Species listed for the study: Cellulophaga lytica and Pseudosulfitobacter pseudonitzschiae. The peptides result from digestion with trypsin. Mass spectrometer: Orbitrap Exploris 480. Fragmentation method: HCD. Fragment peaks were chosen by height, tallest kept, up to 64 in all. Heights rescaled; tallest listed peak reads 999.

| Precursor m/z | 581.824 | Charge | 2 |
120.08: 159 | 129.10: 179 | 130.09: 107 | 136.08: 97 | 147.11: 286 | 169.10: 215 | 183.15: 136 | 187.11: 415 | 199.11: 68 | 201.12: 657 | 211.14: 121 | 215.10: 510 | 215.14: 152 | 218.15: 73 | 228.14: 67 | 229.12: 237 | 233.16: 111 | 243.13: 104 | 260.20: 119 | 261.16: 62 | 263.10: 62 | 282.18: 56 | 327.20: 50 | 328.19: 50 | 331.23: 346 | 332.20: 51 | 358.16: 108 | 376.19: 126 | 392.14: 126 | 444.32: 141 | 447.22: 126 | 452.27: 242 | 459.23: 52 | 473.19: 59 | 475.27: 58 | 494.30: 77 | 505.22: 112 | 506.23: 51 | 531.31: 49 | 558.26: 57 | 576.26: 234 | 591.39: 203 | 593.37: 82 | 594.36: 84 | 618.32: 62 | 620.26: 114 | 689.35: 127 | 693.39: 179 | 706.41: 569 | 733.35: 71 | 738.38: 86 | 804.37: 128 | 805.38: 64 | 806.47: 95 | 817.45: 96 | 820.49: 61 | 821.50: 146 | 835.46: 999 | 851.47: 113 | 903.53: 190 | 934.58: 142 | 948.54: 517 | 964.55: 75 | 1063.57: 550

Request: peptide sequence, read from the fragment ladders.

The 2+ precursor ion, m/z 581.824, has neutral mass 1161.633 Da.

The y series goes from the C-terminus, and its starting value is water plus a proton (19.018):
y1 147.11: +128.09 = K
y2 260.20: +113.09 = L/I
y3 331.23: +71.03 = A
y4 444.32: +113.09 = L/I
y5 591.39: +147.07 = F
y6 706.41: +115.02 = D
y7 835.46: +129.05 = E
y8 948.54: +113.08 = L/I
y9 1063.57: +115.03 = D
Intact peptide (MH+) less the final y ion: 99.07 = V

Reading from the N-terminal end, the b series starts at a proton (1.007):
b2 215.10: +214.09 = tentatively D + V, order unknown
b3 328.19: +113.09 = L/I

The matched peptide reads VDIEDFIAIK and has a calculated mass of 1161.628 Da. The mass differences alone cannot distinguish L from I.

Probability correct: 99%
Interpreted peaks:
m/z 835.46: y7
m/z 201.12: DI-28 internal
m/z 706.41: y6
m/z 1063.57: y9
m/z 948.54: y8
m/z 215.10: b2
m/z 187.11: a2
m/z 331.23: y3
m/z 147.11: y1
m/z 229.12: DI internal
m/z 591.39: y5
m/z 129.10: y1-18
m/z 120.08: Imm-F
m/z 215.14: IE-28 internal
m/z 444.32: y4
m/z 447.22: DFIA internal
m/z 376.19: DFI internal
m/z 392.14: EDF internal
m/z 260.20: y2
m/z 233.16: FI-28 internal
m/z 358.16: DIE internal
m/z 130.09: y1-17
m/z 243.13: IE internal
m/z 817.45: y7-18
m/z 261.16: FI internal
m/z 263.10: DF internal
m/z 473.19: DIED internal
m/z 332.20: FIA internal
m/z 328.19: b3